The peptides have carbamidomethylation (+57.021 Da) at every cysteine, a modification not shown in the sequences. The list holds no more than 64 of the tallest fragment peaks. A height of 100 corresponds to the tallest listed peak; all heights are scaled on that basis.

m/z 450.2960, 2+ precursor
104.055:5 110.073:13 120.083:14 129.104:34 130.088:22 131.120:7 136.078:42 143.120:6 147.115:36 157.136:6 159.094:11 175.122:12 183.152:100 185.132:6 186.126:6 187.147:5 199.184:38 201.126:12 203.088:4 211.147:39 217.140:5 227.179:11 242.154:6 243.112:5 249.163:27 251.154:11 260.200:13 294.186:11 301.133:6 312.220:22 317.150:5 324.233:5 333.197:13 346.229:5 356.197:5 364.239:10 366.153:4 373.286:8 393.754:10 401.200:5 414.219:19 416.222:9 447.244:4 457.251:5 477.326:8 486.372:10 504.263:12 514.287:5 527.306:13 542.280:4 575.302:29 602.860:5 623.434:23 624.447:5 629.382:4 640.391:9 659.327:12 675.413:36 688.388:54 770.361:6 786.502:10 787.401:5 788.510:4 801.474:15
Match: LYHLILK (prob. 0.99)
PTMs: none
Formula: C45H74N10O9
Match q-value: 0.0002
Protein: ATP-dependent helicase/nuclease subunit A (addA, A0A291KE63)
Taxon: Brochothrix thermosphacta
Matched peaks:
* 147.115 = y1 +K
* 260.200 = y2 +L
* 373.286 = y3 +I
* 486.372 = y4 +L
* 623.434 = y5 +H
* 312.220 = y5++
* 786.502 = y6 +Y
* 393.754 = y6++
* 414.219 = b3 +LYH
* 527.306 = b4 +L
* 640.391 = b5 +I
* 129.104 = y1-H2O
* 130.088 = y1-NH3
* 249.163 = a2
* 364.239 = HLI internal
* 477.326 = HLIL internal
* 110.073 = Imm-H
* 136.078 = Imm-Y

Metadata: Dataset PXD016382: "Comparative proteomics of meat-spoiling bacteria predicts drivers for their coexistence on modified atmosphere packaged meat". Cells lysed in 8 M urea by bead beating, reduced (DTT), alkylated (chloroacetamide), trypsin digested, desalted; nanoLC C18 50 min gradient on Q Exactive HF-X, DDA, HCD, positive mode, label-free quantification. The sample: material: bacterial cells; medium: meat simulation medium; time: exponential growth phase. Proteolysis was carried out with trypsin. MS/MS on Q Exactive HF-X, fragmentation by HCD.